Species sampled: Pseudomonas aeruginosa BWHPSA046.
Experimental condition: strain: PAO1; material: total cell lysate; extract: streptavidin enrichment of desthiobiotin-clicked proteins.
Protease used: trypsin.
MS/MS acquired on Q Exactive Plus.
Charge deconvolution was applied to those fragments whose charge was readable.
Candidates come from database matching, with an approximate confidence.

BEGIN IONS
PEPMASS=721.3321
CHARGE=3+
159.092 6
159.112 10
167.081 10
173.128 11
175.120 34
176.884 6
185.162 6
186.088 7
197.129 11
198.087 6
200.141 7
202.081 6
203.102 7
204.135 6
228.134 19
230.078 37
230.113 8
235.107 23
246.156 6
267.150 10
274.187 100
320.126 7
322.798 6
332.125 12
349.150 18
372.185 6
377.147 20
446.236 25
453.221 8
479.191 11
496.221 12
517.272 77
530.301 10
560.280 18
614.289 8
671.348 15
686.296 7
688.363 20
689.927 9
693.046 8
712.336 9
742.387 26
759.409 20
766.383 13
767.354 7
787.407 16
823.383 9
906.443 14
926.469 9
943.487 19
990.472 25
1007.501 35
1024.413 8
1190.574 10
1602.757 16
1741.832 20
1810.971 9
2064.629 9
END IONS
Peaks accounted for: 274.19: y2; 517.27: y5; 230.08: b3; 1007.50: y9; 175.12: y1; 742.39: y7-NH3; 446.24: y4; 990.47: y9-NH3; 235.11: internal-FS; 759.41: y7; 688.36: y6; 377.15: b4; 349.15: a4; 671.35: y6-NH3; 906.44: y8; 1190.57: y11-NH3; 1024.41: b10-H2O; 320.13: internal-GDF; 372.19: y3-NH3; 202.08: a3
Interpretation: GGDFFSSEQSITM(ox)AK(carb)AGDVR
How sure: very likely, 90%
PTMs: oxidation on M13 and carbamylation on K15
Molecular formula: C90H140N26O34S
Calculated monoisotopic mass: 2160.9746 Da
Error: -0.1 ppm
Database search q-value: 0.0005
Order not shown by the fragments: G1-D3, F5-I11, G17-D18